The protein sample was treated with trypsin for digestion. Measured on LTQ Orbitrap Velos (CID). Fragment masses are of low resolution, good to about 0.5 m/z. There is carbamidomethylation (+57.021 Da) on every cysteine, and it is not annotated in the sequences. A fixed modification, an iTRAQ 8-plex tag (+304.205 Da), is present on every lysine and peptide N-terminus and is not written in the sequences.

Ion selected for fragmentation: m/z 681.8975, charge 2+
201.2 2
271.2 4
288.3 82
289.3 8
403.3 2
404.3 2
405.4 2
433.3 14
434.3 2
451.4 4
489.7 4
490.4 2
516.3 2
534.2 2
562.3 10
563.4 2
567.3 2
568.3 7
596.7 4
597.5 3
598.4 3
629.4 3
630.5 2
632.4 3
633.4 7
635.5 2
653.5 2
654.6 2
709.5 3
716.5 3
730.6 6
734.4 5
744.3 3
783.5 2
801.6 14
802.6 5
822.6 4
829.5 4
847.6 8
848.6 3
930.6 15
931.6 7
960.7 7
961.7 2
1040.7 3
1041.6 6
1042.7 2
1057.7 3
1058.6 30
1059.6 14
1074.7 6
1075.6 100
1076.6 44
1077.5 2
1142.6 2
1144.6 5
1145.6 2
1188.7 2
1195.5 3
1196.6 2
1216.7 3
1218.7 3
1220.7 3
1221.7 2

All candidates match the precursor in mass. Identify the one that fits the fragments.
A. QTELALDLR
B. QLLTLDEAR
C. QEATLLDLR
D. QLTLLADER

Final answer: C, QEATLLDLR. The counts of b and y ions that match are 11 for A, 4 for B, 15 for C and 6 for D.

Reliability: 99%
Identified fragments: 288.3: y2 | 403.3: y3 | 629.4: y5 | 730.6: y6 | 801.6: y7 | 930.6: y8 | 433.3: b1 | 562.3: b2 | 633.4: b3 | 734.4: b4 | 847.6: b5 | 960.7: b6 | 1075.6: b7 | 1188.7: b8 | 271.2: y2-17 | 783.5: y7-18 | 716.5: b4-18 | 829.5: b5-18 | 1057.7: b7-18 | 1058.6: b7-17 | 434.3: b1+i | 563.4: b2+i | 802.6: y7+i | 848.6: b5+i | 931.6: y8+i | 961.7: b6+i | 1059.6: b7-17+i | 1076.6: b7+i